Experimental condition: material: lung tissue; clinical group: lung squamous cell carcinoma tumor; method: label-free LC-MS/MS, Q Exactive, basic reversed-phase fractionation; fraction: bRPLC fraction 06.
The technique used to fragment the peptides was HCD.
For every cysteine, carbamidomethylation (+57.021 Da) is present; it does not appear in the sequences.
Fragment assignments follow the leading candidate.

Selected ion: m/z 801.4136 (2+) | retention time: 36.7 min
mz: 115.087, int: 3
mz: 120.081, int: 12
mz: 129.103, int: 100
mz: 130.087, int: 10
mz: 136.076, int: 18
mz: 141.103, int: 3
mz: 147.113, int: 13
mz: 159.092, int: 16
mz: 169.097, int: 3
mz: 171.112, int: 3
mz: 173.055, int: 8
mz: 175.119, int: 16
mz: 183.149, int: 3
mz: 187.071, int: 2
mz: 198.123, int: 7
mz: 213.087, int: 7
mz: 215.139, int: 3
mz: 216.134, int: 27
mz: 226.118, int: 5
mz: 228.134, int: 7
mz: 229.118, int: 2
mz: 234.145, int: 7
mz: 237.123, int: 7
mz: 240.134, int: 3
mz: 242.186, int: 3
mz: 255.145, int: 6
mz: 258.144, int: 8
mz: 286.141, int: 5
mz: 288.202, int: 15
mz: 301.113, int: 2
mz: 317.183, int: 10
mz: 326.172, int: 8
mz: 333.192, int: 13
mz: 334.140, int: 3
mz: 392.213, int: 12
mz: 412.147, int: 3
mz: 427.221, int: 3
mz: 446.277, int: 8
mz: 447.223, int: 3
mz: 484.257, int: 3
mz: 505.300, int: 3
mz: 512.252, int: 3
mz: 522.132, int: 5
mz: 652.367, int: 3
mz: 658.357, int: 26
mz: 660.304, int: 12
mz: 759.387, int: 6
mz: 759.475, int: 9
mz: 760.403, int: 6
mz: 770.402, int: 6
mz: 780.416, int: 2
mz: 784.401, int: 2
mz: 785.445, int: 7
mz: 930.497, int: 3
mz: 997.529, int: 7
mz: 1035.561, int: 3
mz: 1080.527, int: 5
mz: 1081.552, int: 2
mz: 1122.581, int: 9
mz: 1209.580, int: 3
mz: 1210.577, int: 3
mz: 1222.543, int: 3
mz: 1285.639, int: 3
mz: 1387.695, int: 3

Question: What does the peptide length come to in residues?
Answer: 13 residues in total.

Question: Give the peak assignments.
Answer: 147.113 is y(1), 333.192 is y(2), 446.277 is y(3), 658.357 is y(5), 1035.561 is y(8), 1122.581 is y(9), 1285.639 is y(10), 216.134 is b(2), 317.183 is b(3), 129.103 is y(1)-H2O, 130.087 is y(1)-NH3, 198.123 is b(2)-H2O, 326.172 is PDL internal, 427.221 is LTPD internal, 512.252 is PDLW internal, 136.076 is imm. Y, 159.092 is imm. W

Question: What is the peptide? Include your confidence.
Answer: SKTYSYLTPDLWK - 0.99

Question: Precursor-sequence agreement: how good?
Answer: The calculated m/z is 801.4141, so the error is -0.7 ppm.

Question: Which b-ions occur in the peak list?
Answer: b2 and b3.